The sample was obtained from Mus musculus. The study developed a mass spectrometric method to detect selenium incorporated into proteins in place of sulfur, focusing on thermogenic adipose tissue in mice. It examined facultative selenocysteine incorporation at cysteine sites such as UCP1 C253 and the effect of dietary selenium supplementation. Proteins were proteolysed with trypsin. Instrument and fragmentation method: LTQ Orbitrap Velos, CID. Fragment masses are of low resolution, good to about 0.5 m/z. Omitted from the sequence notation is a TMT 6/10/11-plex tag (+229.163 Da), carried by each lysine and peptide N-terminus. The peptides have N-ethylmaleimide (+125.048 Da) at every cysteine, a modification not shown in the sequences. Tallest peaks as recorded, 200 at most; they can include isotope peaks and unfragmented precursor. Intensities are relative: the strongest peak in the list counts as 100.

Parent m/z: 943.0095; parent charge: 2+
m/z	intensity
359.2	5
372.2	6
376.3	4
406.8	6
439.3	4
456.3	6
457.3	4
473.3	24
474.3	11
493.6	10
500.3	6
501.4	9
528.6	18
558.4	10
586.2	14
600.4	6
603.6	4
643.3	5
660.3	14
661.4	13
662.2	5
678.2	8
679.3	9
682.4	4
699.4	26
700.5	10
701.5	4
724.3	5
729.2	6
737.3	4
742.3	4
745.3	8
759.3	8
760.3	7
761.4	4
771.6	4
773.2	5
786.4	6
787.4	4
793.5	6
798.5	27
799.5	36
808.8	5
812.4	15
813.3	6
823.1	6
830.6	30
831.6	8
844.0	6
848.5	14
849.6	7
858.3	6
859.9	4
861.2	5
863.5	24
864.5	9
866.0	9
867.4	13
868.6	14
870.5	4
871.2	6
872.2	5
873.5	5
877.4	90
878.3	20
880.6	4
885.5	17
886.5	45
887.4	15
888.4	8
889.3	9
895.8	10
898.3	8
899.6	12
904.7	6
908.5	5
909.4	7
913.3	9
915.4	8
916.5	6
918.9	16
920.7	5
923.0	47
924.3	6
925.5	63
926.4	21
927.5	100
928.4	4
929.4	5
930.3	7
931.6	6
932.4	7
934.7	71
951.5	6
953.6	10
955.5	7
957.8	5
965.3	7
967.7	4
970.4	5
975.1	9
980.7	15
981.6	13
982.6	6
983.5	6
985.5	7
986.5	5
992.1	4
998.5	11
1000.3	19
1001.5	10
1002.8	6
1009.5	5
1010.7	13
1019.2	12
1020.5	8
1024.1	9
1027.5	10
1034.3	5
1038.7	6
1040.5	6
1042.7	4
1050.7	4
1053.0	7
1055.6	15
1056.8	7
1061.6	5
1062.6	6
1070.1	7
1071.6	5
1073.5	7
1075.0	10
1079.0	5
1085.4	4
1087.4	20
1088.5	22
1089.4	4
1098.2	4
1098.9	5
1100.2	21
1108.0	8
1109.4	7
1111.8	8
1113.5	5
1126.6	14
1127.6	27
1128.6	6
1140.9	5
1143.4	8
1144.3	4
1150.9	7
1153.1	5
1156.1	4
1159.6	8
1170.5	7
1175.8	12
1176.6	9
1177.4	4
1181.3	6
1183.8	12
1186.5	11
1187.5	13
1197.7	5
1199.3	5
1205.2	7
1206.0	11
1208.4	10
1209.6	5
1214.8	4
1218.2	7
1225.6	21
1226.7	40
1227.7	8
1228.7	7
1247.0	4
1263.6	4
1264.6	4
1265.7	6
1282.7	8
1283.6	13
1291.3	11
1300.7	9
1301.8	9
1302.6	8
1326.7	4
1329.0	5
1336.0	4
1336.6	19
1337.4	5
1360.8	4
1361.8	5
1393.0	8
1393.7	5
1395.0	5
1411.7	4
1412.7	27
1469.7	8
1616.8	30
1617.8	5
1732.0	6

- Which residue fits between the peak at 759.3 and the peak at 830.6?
  Observed 71.3, residue mass 71.0, matched to alanine (A).

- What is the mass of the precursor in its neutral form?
  In daltons, 1884.004, from (m/z − 1.00728) × 2.

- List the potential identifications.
  ENILVSLGAVGEGFHN [high]

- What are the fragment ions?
  b1+ 359.2
b2+ 473.3
a3+ 558.4
b3+ 586.2
y6-NH3+ 643.3
y6+ 660.3
b4-NH3+ 682.4
b4+ 699.4
b4+ isotope 700.5
y7-NH3+ 742.3
y7+ 759.3
b5+ 798.5
y8-H2O+ 812.4
y8+ 830.6
y8+ isotope 831.6
b6-H2O+ 867.4
b6-NH3+ 868.6
b15++ 877.4
b6+ 885.5
b7-H2O+ 980.7
b7+ 998.5
y10+ 1000.3
y10+ isotope 1001.5
b8+ 1055.6
b8+ isotope 1056.8
y11+ 1087.4
b9+ 1126.6
y12+ 1186.5
b10+ 1225.6
b11-NH3+ 1265.7
b11+ 1282.7
b12-H2O+ 1393.7
b12+ 1411.7
y14+ 1412.7

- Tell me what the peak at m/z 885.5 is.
  The m/z 885.5 peak is b6+, meaning the first 6 residues (ENILVS), charge 1+.

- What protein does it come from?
  Acyl-CoA desaturase 1 (Scd1, P13516), residues 280 to 295.

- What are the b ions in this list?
  b1, b2, b3, b4, b5, b6, b7, b8, b9, b10, b11, b12 and b15.